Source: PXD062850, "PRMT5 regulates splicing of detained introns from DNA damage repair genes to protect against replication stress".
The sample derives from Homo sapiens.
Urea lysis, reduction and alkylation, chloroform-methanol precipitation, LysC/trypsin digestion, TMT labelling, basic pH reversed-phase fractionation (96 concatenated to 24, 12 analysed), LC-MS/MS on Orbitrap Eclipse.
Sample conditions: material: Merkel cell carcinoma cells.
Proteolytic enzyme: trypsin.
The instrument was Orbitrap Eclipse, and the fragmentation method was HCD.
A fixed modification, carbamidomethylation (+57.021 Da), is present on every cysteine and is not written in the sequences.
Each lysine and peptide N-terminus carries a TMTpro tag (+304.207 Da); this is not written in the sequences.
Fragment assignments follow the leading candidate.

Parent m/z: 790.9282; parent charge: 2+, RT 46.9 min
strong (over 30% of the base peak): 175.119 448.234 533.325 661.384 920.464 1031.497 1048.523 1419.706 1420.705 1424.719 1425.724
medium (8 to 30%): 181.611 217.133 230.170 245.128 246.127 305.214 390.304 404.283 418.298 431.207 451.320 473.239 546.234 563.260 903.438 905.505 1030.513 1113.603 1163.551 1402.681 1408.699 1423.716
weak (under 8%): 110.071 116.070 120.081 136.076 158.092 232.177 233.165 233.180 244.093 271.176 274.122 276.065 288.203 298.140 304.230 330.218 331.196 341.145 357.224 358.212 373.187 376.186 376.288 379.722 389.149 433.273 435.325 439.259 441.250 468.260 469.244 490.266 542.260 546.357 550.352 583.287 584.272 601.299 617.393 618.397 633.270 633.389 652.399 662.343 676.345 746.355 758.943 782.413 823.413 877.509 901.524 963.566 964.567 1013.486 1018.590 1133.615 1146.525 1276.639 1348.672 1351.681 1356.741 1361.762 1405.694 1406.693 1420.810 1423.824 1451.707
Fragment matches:
* 175.119 = y1
* 288.203 = y2
* 448.234 = y3
* 563.260 = y4
* 676.345 = y5
* 823.413 = y6
* 920.464 = y7
* 1048.523 = y8
* 1163.551 = y9
* 418.298 = b1
* 533.325 = b2
* 661.384 = b3
* 905.505 = b5
* 1018.590 = b6
* 1133.615 = b7
* 158.092 = y1-NH3
* 271.176 = y2-NH3
* 431.207 = y3-NH3
* 546.234 = y4-NH3
* 903.438 = y7-NH3
* 1030.513 = y8-H2O
* 1031.497 = y8-NH3
* 1146.525 = y9-NH3
* 390.304 = a1
* 633.389 = a3
* 877.509 = a5
* 782.413 = p-NH3++
* 217.133 = internal-PF-CO
* 244.093 = internal-DQ
* 245.128 = internal-PF
* 246.127 = internal-CI-CO
* 274.122 = internal-CI
* 276.065 = internal-DC
* 341.145 = internal-DQP
* 358.212 = internal-PFI
* 373.187 = internal-QPF
* 376.186 = internal-FID
* 389.149 = internal-IDC
* 473.239 = internal-PFID
* 633.270 = internal-PFIDC
* 746.355 = internal-PFIDCI
* 120.081 = Imm-F
* 305.214 = cleaved tag
Peptide candidates: {"LDQPFIDCIR": "near certain"}
Elemental formula: C64[13C]7H114N16[15N]2O20S | Mass error: +4.1 ppm | Intensity explained: 61% | Backbone bonds with an ion: 9 of 9 | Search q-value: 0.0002 | From protein: Prolyl endopeptidase-like (PREPL, Q4J6C6) | Position in protein: 153-162 | Precursor neutral mass: 1579.842 Da